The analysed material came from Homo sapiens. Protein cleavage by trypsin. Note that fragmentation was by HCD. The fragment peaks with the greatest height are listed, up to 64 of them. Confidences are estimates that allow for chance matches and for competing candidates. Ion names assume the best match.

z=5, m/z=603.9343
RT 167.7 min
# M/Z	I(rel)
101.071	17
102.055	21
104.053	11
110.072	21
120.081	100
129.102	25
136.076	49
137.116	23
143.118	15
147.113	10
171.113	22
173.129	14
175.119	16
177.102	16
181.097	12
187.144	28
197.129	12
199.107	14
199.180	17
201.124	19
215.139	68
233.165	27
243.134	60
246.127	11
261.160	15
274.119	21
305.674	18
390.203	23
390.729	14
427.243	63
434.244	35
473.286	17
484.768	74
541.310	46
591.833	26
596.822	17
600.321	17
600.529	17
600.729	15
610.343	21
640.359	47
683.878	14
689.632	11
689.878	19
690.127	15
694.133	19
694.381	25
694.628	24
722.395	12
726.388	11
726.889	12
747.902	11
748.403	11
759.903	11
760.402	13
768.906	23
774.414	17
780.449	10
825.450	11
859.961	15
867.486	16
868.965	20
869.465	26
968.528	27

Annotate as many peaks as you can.
175.119	y1 +R
473.286	y4 +NIA
610.343	y5 +H
305.674	y5(2+)
780.449	y7 +GL
390.729	y7(2+)
867.486	y8 +S
434.244	y8(2+)
968.528	y9 +T
484.768	y9(2+)
541.310	y10(2+) +I
591.833	y11(2+) +T
640.359	y12(2+) +P
427.243	y12(3+)
683.878	y13(2+) +S
243.134	b2 +LE
390.203	b3 +F
768.906	b12(2+)
825.450	b13(2+) +L
868.965	b14(2+) +S
759.903	b12-H2O(2+)
859.961	b14-H2O(2+)
215.139	a2
600.529	parent-NH3(5+)
143.118	internal GL-CO
171.113	internal GL
173.129	internal LS-CO
181.097	internal PT-H2O
199.107	internal PT
201.124	internal LS
233.165	internal FL-CO
261.160	internal FL
101.071	Q immonium
102.055	E immonium
110.072	H immonium
120.081	F immonium
136.076	Y immonium
600.729	parent-NH3(5+)+i
760.402	b12-H2O(2+)+i
869.465	b14(2+)+i

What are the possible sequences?
LEFLYDKLREQTLSPTITSGLHNIAR, high